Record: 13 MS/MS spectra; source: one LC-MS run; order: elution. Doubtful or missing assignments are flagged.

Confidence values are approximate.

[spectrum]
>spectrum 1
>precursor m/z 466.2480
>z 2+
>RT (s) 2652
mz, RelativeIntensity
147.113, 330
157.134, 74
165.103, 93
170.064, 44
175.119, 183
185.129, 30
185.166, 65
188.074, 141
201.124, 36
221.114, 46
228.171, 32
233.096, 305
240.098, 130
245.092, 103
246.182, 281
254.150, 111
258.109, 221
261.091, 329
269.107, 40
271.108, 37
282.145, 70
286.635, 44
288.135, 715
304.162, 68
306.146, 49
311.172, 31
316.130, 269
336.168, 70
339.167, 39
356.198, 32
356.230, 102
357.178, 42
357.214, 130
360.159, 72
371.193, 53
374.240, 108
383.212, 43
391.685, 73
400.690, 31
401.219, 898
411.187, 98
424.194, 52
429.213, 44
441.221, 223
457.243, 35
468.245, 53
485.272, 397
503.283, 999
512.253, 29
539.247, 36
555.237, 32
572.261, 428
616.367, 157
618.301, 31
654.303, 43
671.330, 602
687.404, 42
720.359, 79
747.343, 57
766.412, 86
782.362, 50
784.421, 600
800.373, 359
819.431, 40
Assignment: FN[Ammonia-loss]ALEQVK [75%]
Measured neutral mass: 930.481 Da
Ions assigned: y1 at 147.113, int AL-CO at 157.134, int AL at 185.129, y2-H2O at 228.171, int EQ-H2O at 240.098, b2 at 245.092, y2 at 246.182, int EQ at 258.109, int N[Ammonia-loss]AL at 282.145, a3 at 288.135, b3 at 316.130, int EQV-H2O at 339.167, y3-H2O at 356.230, int EQV at 357.178, y3-NH3 at 357.214, int LEQ at 371.193, y3 at 374.240, a4 at 401.219, int N[Ammonia-loss]ALE at 411.187, b4 at 429.213, precursor-H2O²⁺ at 457.243, y4-H2O at 485.272, y4 at 503.283, y5 at 616.367, y6 at 687.404, y7-H2O at 766.412, y7 at 784.421

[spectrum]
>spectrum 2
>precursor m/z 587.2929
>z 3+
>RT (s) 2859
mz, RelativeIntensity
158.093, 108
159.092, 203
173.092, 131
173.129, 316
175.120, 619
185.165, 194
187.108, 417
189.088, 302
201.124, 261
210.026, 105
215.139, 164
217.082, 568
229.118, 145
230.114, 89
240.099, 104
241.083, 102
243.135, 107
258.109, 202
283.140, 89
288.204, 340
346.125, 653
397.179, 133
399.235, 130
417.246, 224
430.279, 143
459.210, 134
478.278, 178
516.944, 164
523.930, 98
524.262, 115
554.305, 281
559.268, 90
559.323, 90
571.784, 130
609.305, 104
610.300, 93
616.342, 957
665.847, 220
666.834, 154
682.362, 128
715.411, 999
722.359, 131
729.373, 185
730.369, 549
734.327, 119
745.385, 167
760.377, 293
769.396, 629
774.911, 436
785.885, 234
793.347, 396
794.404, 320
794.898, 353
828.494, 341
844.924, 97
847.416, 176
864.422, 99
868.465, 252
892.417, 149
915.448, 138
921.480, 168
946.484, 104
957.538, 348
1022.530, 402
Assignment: unassigned
Measured neutral mass: 1758.857 Da

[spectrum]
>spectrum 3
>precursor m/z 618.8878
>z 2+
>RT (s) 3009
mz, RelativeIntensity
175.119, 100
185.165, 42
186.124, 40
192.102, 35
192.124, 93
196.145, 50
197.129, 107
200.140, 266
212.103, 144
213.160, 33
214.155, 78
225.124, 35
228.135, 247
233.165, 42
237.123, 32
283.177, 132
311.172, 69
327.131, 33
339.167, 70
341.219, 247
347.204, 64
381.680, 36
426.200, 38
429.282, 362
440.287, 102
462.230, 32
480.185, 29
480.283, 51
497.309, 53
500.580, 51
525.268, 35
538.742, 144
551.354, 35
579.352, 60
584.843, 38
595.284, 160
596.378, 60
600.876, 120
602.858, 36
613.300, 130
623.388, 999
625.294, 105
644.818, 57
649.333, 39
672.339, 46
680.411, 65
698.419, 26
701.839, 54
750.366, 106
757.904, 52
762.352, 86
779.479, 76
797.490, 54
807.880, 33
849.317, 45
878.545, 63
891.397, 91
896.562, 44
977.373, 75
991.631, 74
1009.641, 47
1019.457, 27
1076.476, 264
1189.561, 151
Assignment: NILVVGP[Oxidation]VPGKK [70%]
Measured neutral mass: 1235.761 Da
Ions assigned: a2 at 200.140, b2 at 228.135, int PGK at 283.177, b3 at 341.219, y4 at 429.282, b4 at 440.287, b6-NH3 at 579.352, b6 at 596.378, y7 at 698.419, y8 at 797.490, y9 at 896.562, y10 at 1009.641

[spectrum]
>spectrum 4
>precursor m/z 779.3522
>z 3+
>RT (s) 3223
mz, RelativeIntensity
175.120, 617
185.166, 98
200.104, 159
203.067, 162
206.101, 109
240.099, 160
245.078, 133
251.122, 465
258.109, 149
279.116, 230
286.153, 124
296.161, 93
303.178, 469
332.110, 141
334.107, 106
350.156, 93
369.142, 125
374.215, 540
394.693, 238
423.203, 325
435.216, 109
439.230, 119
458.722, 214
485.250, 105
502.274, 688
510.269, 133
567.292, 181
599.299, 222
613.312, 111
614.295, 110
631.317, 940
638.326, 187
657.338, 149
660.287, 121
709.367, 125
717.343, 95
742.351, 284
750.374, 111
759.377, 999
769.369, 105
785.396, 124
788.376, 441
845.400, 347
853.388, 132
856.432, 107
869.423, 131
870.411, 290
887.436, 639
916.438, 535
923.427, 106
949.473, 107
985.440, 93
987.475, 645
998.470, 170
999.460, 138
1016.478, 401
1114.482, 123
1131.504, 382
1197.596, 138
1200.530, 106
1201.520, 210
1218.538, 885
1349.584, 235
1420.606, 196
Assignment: MFAE[Dehydrated]AQKGAAMSDEQQEQAQR [80%]
Measured neutral mass: 2335.035 Da
Ions assigned: y1 at 175.120, int AQ at 200.104, int SD at 203.067, int EQ-H2O at 240.099, int DE at 245.078, a2 at 251.122, int EQ at 258.109, b2 at 279.116, y2-NH3 at 286.153, y2 at 303.178, int SDE at 332.110, int MSD at 334.107, b3 at 350.156, y3 at 374.215, b7²⁺ at 394.693, b8²⁺ at 423.203, y7-H2O²⁺ at 435.216, int E[Dehydrated]AQK at 439.230, b9²⁺ at 458.722, y4-NH3 at 485.250, y4 at 502.274, y5-H2O at 613.312, y5-NH3 at 614.295, y5 at 631.317, b6 at 660.287, y6-NH3 at 742.351, y6 at 759.377, b7 at 788.376, b8 at 845.400, y7-H2O at 869.423, y7-NH3 at 870.411, y7 at 887.436, b9 at 916.438, y18-NH3²⁺ at 985.440, b10 at 987.475, y8-H2O at 998.470, y8-NH3 at 999.460, y8 at 1016.478, y9-NH3 at 1114.482, y9 at 1131.504, y10-H2O at 1200.530, y10-NH3 at 1201.520, y10 at 1218.538, y11 at 1349.584, y12 at 1420.606

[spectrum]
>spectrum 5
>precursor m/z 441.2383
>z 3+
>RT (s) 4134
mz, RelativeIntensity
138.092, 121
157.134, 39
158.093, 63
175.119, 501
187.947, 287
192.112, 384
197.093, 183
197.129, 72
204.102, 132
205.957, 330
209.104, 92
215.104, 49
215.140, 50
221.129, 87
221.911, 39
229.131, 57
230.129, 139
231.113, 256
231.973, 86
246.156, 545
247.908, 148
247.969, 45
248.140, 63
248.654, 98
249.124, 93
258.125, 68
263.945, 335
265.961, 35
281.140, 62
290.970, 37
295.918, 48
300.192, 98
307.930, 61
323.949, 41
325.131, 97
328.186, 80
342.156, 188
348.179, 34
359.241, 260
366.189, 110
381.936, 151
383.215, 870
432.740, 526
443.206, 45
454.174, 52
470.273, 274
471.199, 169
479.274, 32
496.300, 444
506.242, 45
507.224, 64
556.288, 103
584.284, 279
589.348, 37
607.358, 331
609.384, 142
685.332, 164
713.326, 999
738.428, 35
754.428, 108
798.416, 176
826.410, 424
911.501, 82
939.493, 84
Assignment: YRELELIHAR with a sodium ion in place of a proton (+21.982 Da); the site is not settled [90%]
Measured neutral mass: 1320.693 Da
Ions assigned: y1-NH3 at 158.093, y1 at 175.119, y3²⁺ at 192.112, int HA at 209.104, y2-NH3 at 229.131, y2 at 246.156, y4²⁺ at 248.654, y3-NH3 at 366.189, y3 at 383.215, a3 at 443.206, b3-NH3 at 454.174, b3 at 471.199, y4-NH3 at 479.274, y4 at 496.300, a4 at 556.288, b4 at 584.284, y5 at 609.384, a5 at 685.332, b5 at 713.326, y6 at 738.428, a6 at 798.416, b6 at 826.410, a7 at 911.501, b7 at 939.493

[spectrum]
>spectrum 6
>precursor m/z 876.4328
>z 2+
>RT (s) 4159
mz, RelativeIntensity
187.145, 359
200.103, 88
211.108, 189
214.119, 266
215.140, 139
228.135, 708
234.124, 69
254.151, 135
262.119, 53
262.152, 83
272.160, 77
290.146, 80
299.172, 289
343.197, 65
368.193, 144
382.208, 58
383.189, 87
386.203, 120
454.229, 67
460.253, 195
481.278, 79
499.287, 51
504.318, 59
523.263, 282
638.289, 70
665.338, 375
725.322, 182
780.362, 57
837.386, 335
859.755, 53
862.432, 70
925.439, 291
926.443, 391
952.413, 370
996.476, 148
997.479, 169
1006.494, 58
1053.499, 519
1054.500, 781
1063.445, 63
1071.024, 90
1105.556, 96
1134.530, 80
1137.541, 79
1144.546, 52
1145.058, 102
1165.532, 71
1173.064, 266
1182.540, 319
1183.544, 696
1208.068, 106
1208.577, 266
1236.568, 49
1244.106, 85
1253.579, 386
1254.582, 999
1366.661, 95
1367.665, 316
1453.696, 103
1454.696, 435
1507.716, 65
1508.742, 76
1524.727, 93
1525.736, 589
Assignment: VQASLAEGASLSDAW[Trp->Kynurenin]SR [85%]
Mass error: +1.4 ppm
Measured neutral mass: 1750.851 Da
Residues whose order the peaks leave open: V1-Q2, S10-L11, A14-W15, S16-R17
Ions assigned: b2-NH3 at 211.108, b2 at 228.135, int ASL-H2O at 254.151, y2 at 262.152, int ASL at 272.160, b3 at 299.172, int ASLA at 343.197, b4-H2O at 368.193, b4 at 386.203, b5-H2O at 481.278, b5 at 499.287, y4 at 523.263, y5 at 638.289, y6 at 725.322, y8 at 925.439, y9 at 996.476, y9 M+1 at 997.479, y10 at 1053.499, y11 at 1182.540, y12 at 1253.579, y13 at 1366.661, y14 at 1453.696, y15-NH3 at 1507.716, y15 at 1524.727

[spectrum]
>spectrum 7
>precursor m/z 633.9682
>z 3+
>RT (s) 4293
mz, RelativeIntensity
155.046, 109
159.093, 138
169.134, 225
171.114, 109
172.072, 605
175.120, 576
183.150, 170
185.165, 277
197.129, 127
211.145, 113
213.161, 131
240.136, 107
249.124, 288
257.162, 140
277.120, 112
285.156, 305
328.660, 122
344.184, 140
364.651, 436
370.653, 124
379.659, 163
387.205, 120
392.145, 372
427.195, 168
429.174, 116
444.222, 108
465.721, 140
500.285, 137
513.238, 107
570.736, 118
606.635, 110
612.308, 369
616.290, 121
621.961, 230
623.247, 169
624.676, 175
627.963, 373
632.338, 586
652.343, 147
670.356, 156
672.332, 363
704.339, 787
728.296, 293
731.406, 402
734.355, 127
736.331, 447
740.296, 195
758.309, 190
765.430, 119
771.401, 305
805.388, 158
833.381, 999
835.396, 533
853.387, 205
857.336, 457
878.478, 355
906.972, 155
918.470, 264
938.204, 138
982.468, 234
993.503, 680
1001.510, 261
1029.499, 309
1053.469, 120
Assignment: GIDRFDEPVLSM[Oxidation]RPLD plus an aluminium ion in place of three protons (+23.958 Da), site not determined [40%]
Measured neutral mass: 1898.883 Da
Ions assigned: b2 at 171.114, y3 at 344.184, b6²⁺ at 364.651, b7²⁺ at 429.174, y4 at 500.285, precursor-H2O³⁺ at 627.963, y6-CH4SO at 670.356, b6 at 728.296, y6 at 734.355, b7 at 857.336, b9 at 1053.469

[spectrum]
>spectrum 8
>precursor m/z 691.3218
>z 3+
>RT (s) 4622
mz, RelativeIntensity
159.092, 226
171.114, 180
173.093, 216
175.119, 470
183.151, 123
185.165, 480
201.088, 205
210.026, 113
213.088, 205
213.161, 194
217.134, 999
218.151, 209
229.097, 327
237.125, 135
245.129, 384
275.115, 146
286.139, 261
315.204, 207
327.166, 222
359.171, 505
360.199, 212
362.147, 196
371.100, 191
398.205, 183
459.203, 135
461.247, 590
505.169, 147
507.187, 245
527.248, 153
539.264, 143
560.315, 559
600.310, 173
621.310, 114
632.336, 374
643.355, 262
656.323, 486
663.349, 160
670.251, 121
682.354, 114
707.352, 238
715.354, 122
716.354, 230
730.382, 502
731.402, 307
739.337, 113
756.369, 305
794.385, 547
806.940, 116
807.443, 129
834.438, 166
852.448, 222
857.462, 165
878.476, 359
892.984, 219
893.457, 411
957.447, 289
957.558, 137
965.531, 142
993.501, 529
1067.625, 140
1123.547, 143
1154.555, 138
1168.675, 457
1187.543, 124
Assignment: [Delta:H(2)C(2)]-AFNPTQAEETYSM[Oxidation]VTANR [85%]
Mass error: +5.7 ppm
Measured neutral mass: 2070.944 Da
Residues whose order the peaks leave open: A1-F2, P4-A7, E9-T10, A16-N17
Ions assigned: y1 at 175.119, a2 at 217.134, b2 at 245.129, int PTQ at 327.166, b3 at 359.171, y3 at 360.199, int PTQA at 398.205, y4 at 461.247, int PTQAE at 527.248, b5-H2O at 539.264, y5 at 560.315, y6-CH4SO at 643.355, y6 at 707.352, y7-CH4SO at 730.382, b7-NH3 at 739.337, b7 at 756.369, y7 at 794.385, y8 at 957.447, y10-CH4SO at 1123.547, y10 at 1187.543

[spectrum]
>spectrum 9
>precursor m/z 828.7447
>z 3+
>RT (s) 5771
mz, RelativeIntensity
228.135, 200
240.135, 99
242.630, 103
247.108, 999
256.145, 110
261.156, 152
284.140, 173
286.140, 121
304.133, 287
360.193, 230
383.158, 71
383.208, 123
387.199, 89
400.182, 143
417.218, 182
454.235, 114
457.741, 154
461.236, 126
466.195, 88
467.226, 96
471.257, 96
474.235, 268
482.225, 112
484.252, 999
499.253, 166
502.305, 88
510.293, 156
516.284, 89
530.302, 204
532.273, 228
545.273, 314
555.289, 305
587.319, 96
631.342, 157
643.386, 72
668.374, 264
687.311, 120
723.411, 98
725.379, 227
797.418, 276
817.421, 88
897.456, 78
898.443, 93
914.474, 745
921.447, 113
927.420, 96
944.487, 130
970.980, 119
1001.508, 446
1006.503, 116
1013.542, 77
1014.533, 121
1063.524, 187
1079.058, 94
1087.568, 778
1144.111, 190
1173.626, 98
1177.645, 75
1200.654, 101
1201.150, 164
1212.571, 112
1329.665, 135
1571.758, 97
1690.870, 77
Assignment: [Delta:H(2)C(2)]-YGLNAVC[Carbamidomethyl]THLGC[Carbamidomethyl]VVPWVAAENK [90%]
Mass error: +1.3 ppm
Measured neutral mass: 2483.212 Da
Residues whose order the peaks leave open: Y1-G2, V6-L10, G11-V13, A19-E20, N21-K22
Ions assigned: b2 at 247.108, y2 at 261.156, b3 at 360.193, int VPW at 383.208, y8²⁺ at 457.741, y4 at 461.236, b4 at 474.235, y5 at 532.273, b5 at 545.273, y6 at 631.342, y7 at 817.421, y8-NH3 at 897.456, y8 at 914.474, y9 at 1013.542, y12 at 1329.665

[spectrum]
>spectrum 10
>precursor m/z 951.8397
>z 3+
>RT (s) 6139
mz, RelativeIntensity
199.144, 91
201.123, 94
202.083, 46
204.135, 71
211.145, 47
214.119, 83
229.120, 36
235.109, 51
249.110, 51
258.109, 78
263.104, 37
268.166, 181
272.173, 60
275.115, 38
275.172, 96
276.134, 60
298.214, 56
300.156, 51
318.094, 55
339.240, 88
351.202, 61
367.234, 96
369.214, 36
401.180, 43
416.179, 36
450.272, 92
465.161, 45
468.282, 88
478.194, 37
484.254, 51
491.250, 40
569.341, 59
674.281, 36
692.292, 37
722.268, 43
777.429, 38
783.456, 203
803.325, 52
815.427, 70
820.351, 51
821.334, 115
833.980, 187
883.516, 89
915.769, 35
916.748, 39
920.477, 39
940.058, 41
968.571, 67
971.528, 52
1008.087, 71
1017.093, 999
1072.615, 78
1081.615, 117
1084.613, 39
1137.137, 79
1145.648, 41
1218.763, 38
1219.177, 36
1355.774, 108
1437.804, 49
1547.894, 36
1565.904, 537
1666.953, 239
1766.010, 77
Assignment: VNSDFQEPGLVTPLGTLLRPLNSEAGK via the M+1 peak [30%] or VN[Deamidated]SDFQEPGLVTPLGTLLRPLNSEAGK [25%] or VNSDFQ[Deamidated]EPGLVTPLGTLLRPLNSEAGK [10%]
Measured neutral mass: 2852.497 Da (M+1 peak)
Ions assigned for the leading candidate: int VT at 201.123, int NS at 202.083, y2 at 204.135, int PL at 211.145, b2 at 214.119, int DF-CO at 235.109, int QE at 258.109, int DF at 263.104, int PGL at 268.166, y3 at 275.172, int FQ at 276.134, int PGLV at 367.234, int TPLG at 369.214, b4 at 416.179, int PGLVT at 468.282, int SDFQ at 478.194, y5 at 491.250, b6-NH3 at 674.281, y15²⁺ at 783.456, b7-NH3 at 803.325, y8 at 815.427, b7 at 820.351, y16²⁺ at 833.980, y17²⁺ at 883.516, y18²⁺ at 940.058, y19²⁺ at 968.571, y9 at 971.528, y20-H2O²⁺ at 1008.087, y20²⁺ at 1017.093, y21-H2O²⁺ at 1072.615, y21²⁺ at 1081.615, y10 at 1084.613, y22-NH3²⁺ at 1137.137, y22²⁺ at 1145.648, y23²⁺ at 1219.177, y13 at 1355.774, y15-H2O at 1547.894, y15 at 1565.904, y16 at 1666.953, y17 at 1766.010

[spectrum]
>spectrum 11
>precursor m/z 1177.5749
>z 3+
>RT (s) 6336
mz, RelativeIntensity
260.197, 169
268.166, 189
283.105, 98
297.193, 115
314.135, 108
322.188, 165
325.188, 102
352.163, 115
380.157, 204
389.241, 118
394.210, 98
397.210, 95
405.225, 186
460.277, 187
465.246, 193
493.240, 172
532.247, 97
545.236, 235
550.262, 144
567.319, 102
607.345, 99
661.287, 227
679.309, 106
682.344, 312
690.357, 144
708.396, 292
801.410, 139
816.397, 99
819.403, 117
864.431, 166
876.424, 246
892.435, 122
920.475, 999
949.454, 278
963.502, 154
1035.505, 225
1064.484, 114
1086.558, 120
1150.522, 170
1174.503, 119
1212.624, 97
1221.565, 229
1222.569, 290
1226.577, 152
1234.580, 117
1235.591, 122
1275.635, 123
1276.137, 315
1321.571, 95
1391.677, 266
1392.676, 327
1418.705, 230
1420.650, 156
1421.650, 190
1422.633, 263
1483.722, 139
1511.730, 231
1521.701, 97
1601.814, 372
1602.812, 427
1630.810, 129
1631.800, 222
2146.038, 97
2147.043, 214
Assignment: ANGGPLGEGLDPLH[Carbamidomethyl]PGGAFDPLGLADDPDTFAELK [35%]
Measured neutral mass: 3529.703 Da
Ions assigned: y2 at 260.197, int GPL at 268.166, b4-NH3 at 283.105, int PDT at 314.135, int GGPL at 325.188, b5-NH3 at 380.157, y3 at 389.241, int PLGE at 397.210, int PLH[Carbamidomethyl] at 405.225, y4 at 460.277, b6-NH3 at 493.240, int PGGAFD at 545.236, b7-NH3 at 550.262, int PLGEGL at 567.319, y5 at 607.345, int PDTFAE at 661.287, b8-NH3 at 679.309, y6 at 708.396, y15²⁺ at 801.410, y8 at 920.475, y9 at 1035.505, y10 at 1150.522, y11 at 1221.565, y11 M+1 at 1222.569, y24²⁺ at 1275.635, y24²⁺ M+1 at 1276.137, y13 at 1391.677, y13 M+1 at 1392.676, y15 at 1601.814, y15 M+1 at 1602.812, y21 at 2146.038, y21 M+1 at 2147.043

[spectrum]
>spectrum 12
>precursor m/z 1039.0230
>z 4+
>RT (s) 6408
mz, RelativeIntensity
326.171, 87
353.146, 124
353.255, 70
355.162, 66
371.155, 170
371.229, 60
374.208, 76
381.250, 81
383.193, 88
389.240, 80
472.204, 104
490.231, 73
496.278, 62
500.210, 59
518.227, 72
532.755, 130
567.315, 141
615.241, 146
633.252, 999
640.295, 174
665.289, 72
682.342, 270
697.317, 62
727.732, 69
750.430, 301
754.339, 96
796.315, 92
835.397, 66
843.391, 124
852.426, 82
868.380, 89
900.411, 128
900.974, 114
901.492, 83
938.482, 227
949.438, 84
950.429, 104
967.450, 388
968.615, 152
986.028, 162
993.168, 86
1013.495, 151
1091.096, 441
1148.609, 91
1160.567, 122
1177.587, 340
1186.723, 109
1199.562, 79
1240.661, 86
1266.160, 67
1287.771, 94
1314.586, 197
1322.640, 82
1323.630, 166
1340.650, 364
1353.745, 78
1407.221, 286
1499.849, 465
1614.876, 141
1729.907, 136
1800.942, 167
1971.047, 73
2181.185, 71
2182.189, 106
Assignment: VNGGPAGEGLDPLYPGESFDPLGLADDPDTFAE[Dehydrated]LKVKEIK [30%] or VNGGPAGEGLDPLYPGESFDPLGLADDPDTFAELKVKE[Dehydrated]IK [5%]
Localization is not certain.
Measured neutral mass: 4152.063 Da
Ions assigned for the leading candidate: int LDP at 326.171, int PAGE at 355.162, int PGES at 371.155, y3-H2O at 371.229, int PLY at 374.208, int PLGL at 381.250, int GLDP at 383.193, y3 at 389.240, int PGESF at 518.227, int PLGLAD at 567.315, int PGESFD at 633.252, b8-NH3 at 665.289, y20³⁺ at 727.732, y13²⁺ at 750.430, b10-NH3 at 835.397, b10 at 852.426, y16²⁺ at 900.974, y26³⁺ at 938.482, b11-H2O at 949.438, b11-NH3 at 950.429, b11 at 967.450, y8 at 968.615, y18²⁺ at 986.028, y20²⁺ at 1091.096, y21²⁺ at 1148.609, b13-NH3 at 1160.567, b13 at 1177.587, y10 at 1186.723, y11 at 1287.771, b14-H2O at 1322.640, b14-NH3 at 1323.630, b14 at 1340.650, y26²⁺ at 1407.221, y13 at 1499.849, y14 at 1614.876, y15 at 1729.907, y16 at 1800.942, y18 at 1971.047, y20 at 2181.185, y20 M+1 at 2182.189

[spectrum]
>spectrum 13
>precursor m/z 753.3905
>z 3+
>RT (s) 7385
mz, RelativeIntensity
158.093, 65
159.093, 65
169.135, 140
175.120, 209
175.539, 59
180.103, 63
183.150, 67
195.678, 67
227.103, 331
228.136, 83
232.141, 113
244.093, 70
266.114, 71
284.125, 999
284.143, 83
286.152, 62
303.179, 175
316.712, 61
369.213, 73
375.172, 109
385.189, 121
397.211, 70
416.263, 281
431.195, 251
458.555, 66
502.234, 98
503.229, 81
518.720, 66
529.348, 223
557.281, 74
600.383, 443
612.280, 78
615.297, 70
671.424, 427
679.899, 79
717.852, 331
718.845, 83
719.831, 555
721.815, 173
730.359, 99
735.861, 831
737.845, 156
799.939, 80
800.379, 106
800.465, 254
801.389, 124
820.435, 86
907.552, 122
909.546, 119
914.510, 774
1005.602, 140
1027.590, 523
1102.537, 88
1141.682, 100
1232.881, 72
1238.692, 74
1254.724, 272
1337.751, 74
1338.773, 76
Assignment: [Formyl]-TPGFAGANLM[Oxidation]NLLNEAAILAGR [85%]
Mass error: -1.3 ppm
Measured neutral mass: 2257.150 Da
Residues whose order the peaks leave open: T1-P2, G6-M10, N11-L12
Ions assigned: y1-NH3 at 158.093, y1 at 175.120, b2 at 227.103, int NL at 228.136, y2 at 232.141, int NE at 244.093, b3-H2O at 266.114, b3 at 284.125, y3-NH3 at 286.152, y3 at 303.179, int NLM[Oxidation] at 375.172, y4 at 416.263, b4 at 431.195, b5 at 502.234, y5 at 529.348, y6 at 600.383, b7-H2O at 612.280, y7 at 671.424, y8 at 800.465, y9 at 914.510, y10 at 1027.590, y12 at 1254.724, y13-CH4SO at 1337.751

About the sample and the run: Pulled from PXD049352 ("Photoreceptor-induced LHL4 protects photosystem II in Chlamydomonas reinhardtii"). Derived from Chlamydomonas reinhardtii. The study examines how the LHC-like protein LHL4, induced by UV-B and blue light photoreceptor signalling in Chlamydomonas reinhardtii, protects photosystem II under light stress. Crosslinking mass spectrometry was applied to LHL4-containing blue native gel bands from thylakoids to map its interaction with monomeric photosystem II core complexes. Mildly lysed cells crosslinked with DMTMM, thylakoids purified and separated by BN-PAGE; LHL4 bands excised, re-crosslinked, in-gel digested; 180 min LC gradient, Orbitrap Exploris 480, stepped HCD, charge 3-8. The sample was digested using trypsin. Spectra from Orbitrap Exploris 480.